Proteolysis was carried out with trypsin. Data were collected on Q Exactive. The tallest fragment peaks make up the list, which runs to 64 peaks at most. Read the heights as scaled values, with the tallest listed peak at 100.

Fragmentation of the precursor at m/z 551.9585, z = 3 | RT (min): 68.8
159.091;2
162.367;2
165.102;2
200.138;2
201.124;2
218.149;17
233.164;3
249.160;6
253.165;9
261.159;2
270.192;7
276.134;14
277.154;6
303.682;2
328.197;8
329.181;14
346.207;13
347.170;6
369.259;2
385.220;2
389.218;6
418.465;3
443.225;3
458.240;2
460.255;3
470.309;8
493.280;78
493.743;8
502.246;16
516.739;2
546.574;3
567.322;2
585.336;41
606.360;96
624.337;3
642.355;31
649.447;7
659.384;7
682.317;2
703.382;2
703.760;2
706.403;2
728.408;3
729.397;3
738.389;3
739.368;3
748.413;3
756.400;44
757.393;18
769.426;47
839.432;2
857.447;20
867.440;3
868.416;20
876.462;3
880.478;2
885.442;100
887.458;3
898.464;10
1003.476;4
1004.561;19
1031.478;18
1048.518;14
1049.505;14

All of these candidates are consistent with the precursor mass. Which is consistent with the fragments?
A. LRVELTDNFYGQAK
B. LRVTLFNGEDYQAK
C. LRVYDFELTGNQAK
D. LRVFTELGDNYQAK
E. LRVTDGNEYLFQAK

Answer: E
A count of matched b and y ions gives 4 for A, 5 for B, 5 for C, 4 for D and 17 for E.

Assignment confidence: confident
What each peak is:
- y2-H2O, 200.138
- y2-NH3, 201.124
- y2, 218.149
- internal-LF-CO, 233.164
- internal-YL-CO, 249.160
- b2-NH3, 253.165
- internal-LF, 261.159
- b2, 270.192
- internal-FQ, 276.134
- internal-YL, 277.154
- y5^2, 303.682
- y3-H2O, 328.197
- y3-NH3, 329.181
- y3, 346.207
- internal-FQA, 347.170
- b3, 369.259
- y6^2, 385.220
- internal-LFQ, 389.218
- b8^2, 443.225
- internal-LFQA, 460.255
- b4, 470.309
- y4, 493.280
- b5-H2O, 567.322
- b5, 585.336
- y5, 606.360
- b6-H2O, 624.337
- b6, 642.355
- a7, 728.408
- b7-H2O, 738.389
- b7-NH3, 739.368
- b7, 756.400
- y6, 769.426
- a8, 857.447
- b8-H2O, 867.440
- b8-NH3, 868.416
- b8, 885.442
- y7, 898.464
- b9-NH3, 1031.478
- b9, 1048.518